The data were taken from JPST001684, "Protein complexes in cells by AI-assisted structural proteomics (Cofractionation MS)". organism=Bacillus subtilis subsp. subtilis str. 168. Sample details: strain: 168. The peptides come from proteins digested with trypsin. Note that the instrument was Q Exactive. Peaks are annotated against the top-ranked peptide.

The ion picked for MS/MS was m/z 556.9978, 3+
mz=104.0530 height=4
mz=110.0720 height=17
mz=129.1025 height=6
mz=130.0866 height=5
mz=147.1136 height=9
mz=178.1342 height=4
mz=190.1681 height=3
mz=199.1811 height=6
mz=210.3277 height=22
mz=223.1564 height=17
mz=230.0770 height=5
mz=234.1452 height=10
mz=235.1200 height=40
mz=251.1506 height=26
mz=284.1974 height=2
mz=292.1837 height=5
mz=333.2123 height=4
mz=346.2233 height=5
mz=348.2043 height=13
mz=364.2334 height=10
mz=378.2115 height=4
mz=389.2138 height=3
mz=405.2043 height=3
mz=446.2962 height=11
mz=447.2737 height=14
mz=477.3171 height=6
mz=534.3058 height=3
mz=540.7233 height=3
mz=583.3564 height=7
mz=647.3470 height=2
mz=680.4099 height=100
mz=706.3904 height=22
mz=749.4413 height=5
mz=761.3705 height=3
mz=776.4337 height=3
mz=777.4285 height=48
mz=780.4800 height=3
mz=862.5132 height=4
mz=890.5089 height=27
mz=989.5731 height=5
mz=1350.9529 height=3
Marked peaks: y1 +K = 147.1136, y2 +S = 234.1452, y3 +V = 333.2123, y4 +I = 446.2962, y5 +H = 583.3564, y5++ = 292.1837, y6 +P = 680.4099, b2 +HL = 251.1506, b3 +I = 364.2334, b4 +I = 477.3171, b7 +GGD = 706.3904, b8 +A = 777.4285, b8++ = 389.2138, b9 +L = 890.5089, b10 +V = 989.5731, y1-H2O = 129.1025, y1-NH3 = 130.0866, b3-H2O = 346.2233, a2 = 223.1564, a9 = 862.5132, int(GGD) = 230.0770, int(PH) = 235.1200, int(IIG) = 284.1974, int(PHI) = 348.2043, int(LVPH) = 447.2737, int(PHIVS) = 534.3058, imm(H) = 110.0720
Call: HLIIGGDALVPHIVSK
Certainty: 0.99
PTMs: none; Formula: C77H129N21O20; Error: -0.4 ppm; Backbone bonds with an ion: 12 of 15; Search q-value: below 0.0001; Protein's organism: Bacillus subtilis; Stretches of unproven order: H1-L2, G5-D7